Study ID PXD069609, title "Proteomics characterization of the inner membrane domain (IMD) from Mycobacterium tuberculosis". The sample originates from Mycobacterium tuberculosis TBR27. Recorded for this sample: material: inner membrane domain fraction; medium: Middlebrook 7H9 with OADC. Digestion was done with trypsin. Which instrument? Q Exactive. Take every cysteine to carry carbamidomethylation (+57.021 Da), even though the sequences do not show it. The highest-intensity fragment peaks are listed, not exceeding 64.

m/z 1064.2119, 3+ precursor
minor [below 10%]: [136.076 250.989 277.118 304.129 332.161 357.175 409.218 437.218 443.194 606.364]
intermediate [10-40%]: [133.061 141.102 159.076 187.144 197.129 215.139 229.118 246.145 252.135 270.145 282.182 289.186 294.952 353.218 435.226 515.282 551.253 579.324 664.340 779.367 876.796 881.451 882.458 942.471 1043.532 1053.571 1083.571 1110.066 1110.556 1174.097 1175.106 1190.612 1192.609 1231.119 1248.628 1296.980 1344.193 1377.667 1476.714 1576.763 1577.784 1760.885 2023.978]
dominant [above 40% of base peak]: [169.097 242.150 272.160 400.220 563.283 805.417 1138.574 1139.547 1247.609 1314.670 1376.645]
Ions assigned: 136.076 is immonium Y; 141.102 is internal PA-CO; 159.076 is b2; 169.097 is internal PA; 187.144 is internal LT-CO; 197.129 is internal PV; 215.139 is internal LT; 229.118 is internal VE; 242.150 is internal LQ; 272.160 is b3; 282.182 is internal PAL; 332.161 is internal YPA; 353.218 is internal PALA; 400.220 is b4; 563.283 is b5; 579.324 is y5; 805.417 is y7; 942.471 is y8; 1043.532 is y9; 1110.066 is y20 2+; 1110.556 is y20 2+ isotope; 1138.574 is y21 2+; 1174.097 is y22 2+; 1190.612 is y10; 1247.609 is y11; 1248.628 is y11 isotope; 1314.670 is y25 2+; 1376.645 is y12; 1377.667 is y12 isotope; 1576.763 is y14; 1760.885 is y16
Peptide: SALQYPALAGPVFDALTVEGFTHPEYAAVR [99%]
PTMs: none
Molecular formula: C148H220N36O43
Calculated mass: 3189.6135 Da
Bonds covered: 16 of 29
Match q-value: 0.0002
Source protein: DNA primase (dnaG, P9WNW1)
Residues: 493-522
Organism: Mycobacterium tuberculosis
Residues whose order the peaks leave open: S1-A2, P6-L8, P11-D14, A15-L16, T17-V18, P24-E25, Y26-R30